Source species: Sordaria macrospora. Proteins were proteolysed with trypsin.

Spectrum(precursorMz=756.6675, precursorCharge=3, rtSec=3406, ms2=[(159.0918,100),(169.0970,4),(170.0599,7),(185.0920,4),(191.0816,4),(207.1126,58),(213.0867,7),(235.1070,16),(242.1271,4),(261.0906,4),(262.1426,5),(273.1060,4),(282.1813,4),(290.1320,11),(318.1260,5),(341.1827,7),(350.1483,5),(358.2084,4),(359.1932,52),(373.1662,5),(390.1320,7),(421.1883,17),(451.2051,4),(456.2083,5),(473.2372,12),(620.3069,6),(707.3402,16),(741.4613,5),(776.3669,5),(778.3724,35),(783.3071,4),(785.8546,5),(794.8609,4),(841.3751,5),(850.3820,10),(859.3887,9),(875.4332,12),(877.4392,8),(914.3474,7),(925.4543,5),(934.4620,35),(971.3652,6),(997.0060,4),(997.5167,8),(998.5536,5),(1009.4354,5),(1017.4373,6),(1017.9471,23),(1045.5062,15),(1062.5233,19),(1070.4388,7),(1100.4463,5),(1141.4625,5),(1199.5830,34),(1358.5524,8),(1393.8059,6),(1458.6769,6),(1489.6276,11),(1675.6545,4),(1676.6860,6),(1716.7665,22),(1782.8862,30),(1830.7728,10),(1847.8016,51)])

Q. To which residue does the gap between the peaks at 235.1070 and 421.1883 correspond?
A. For a gap of 186.0813, the match is tryptophan (W), with residue mass 186.0793.

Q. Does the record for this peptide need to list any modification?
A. No.

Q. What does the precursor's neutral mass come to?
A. Taking the proton mass 1.00728 off the m/z and then multiplying by 3 gives 2266.981 Da.

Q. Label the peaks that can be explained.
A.
159.0918 immonium W
185.0920 int PD-CO
207.1126 a2+
213.0867 int PD
235.1070 b2+
261.0906 int ME
262.1426 y2+
290.1320 int WM-CO
318.1260 int WM
341.1827 y3-H2O+
350.1483 int YW
359.1932 y3+
390.1320 int MEE
421.1883 b3+
451.2051 int QHQG
456.2083 y4-NH3+
473.2372 y4+
620.3069 y5+
707.3402 y6+
778.3724 y7+
785.8546 y14-NH3++
850.3820 y15-NH3++
877.4392 y8+
934.4620 y9+
1017.4373 y17++
1045.5062 y10-NH3+
1062.5233 y10+
1199.5830 y11+
1458.6769 y13+
1716.7665 y15+
1830.7728 y16-NH3+
1847.8016 y16+

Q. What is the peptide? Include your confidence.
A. AYWMEEMQHQGVASFNPDK (near certain)

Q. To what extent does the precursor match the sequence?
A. The calculated m/z is 756.6665, so the error is +1.4 ppm.